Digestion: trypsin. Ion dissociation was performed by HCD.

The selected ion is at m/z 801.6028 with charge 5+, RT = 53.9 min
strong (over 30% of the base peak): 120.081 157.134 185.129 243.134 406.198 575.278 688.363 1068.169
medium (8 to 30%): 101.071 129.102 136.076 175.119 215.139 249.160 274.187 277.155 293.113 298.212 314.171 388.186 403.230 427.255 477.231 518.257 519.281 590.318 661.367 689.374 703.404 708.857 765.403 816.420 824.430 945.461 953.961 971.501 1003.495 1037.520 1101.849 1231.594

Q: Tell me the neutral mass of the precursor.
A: The neutral mass is 4002.978 Da, from (m/z − 1.00728) × 5.

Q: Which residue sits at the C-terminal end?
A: Arginine (R)

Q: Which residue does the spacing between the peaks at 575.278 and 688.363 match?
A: Peak-to-peak difference 113.085; matches leucine or isoleucine (L/I), residue mass 113.084.

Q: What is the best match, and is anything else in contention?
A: LALEYIVPC(+57.02)MNKHGIC(+57.02)VVDDFLGKETGQQIGDEVR (99%)

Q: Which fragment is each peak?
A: 101.071 (imm(Q)) | 120.081 (imm(F)) | 136.076 (imm(Y)) | 157.134 (a2) | 175.119 (y1) | 185.129 (b2) | 215.139 (internal LE-CO) | 243.134 (internal LE) | 249.160 (internal YI-CO) | 274.187 (y2) | 277.155 (internal YI) | 293.113 (internal EY) | 298.212 (b3) | 314.171 (internal ALE) | 388.186 (internal LEY-H2O) | 403.230 (y3) | 406.198 (internal LEY) | 427.255 (b4) | 477.231 (internal ALEY) | 518.257 (y4) | 519.281 (internal LEYI) | 575.278 (y5) | 590.318 (b5) | 688.363 (y6) | 703.404 (b6) | 708.857 (y13 2+) | 765.403 (y14 2+) | 816.420 (y7) | 953.961 (y17 2+) | 1003.495 (y18 2+) | 1068.169 (y28 3+) | 1231.594 (y11)